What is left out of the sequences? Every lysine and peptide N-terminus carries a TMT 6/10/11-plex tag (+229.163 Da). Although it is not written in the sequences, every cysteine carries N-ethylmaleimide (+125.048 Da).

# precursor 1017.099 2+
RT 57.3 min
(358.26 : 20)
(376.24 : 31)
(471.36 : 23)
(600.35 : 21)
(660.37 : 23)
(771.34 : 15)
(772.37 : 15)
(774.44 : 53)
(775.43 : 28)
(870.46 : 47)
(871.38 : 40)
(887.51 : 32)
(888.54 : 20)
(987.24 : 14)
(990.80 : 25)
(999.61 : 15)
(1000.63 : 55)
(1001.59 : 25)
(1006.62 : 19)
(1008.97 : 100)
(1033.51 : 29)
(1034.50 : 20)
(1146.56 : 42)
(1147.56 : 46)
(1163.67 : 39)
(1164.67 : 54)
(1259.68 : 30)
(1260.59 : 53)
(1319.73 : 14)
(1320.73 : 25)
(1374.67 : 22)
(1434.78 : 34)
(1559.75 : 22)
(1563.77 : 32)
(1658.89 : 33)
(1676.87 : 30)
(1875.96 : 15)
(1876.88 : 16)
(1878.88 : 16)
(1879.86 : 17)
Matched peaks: 376.24: y1; 660.37: y4; 774.44: y5; 887.51: y6; 1000.63: y7; 1163.67: y8; 1319.73: y10; 471.36: b2; 600.35: b3; 771.34: b5; 870.46: b6; 1033.51: b7; 1146.56: b8; 1259.68: b9; 1658.89: y13-NH3; 358.26: b1 or y1-H2O; 1008.97: prec-NH3++; 775.43: y5 13C; 888.54: y6 13C; 1001.59: y7 13C; 1034.50: b7 13C
First choice: QIENGVYLINGQVK [firm]
Species: Mus musculus | Residues whose order the peaks leave open: Q1-I2, G11-V13

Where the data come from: The material is from Mus musculus. Enzyme: trypsin. MS instrument: LTQ Orbitrap Velos | fragmentation: CID. Fragment tolerance: 0.5 m/z.